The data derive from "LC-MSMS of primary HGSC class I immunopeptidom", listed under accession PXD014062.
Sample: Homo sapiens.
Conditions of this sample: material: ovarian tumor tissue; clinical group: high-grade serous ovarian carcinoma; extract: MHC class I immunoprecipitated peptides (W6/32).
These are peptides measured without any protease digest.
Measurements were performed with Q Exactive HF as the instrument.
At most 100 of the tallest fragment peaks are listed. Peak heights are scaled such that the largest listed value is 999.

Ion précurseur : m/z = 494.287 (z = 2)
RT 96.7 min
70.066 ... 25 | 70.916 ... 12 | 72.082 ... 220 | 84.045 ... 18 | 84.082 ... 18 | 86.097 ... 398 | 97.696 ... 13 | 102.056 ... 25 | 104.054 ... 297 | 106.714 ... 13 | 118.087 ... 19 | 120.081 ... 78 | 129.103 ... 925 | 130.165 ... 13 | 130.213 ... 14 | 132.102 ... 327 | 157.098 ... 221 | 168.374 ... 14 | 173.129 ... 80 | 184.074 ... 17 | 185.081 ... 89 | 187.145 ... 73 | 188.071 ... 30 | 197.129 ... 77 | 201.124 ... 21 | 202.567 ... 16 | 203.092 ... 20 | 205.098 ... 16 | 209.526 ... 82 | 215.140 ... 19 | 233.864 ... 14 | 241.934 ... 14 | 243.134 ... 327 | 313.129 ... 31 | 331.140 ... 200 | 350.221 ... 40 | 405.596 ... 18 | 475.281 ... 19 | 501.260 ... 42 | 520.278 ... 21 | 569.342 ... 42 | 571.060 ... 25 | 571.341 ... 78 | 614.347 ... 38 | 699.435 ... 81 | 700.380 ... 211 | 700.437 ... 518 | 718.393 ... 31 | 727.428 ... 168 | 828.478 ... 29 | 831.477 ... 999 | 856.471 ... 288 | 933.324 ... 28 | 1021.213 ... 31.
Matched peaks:
y1: 132.102
y6: 700.437
y7: 831.477
b2: 157.098
b5: 501.260
b6: 614.347
b7: 727.428
b8: 856.471
y2-H2O: 243.134
a2: 129.103
a7: 699.435
a8: 828.478
imm V: 72.082
imm E-H2O: 84.045
imm L/I: 86.097
imm E: 102.056
imm M: 104.054
Candidate sequences: {"GVMGRILEL": 0.99}
Chemical formula: C43H78N12O12S | Monoisotopic mass: 986.5583 Da | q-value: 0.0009 | Protein: Dynein regulatory complex protein 11 (IQCA1, Q86XH1) | Protein positions: 78-86 | Organism: Homo sapiens | Observed mass: 986.559 Da | Order not shown by the fragments: G1-V2, G4-R5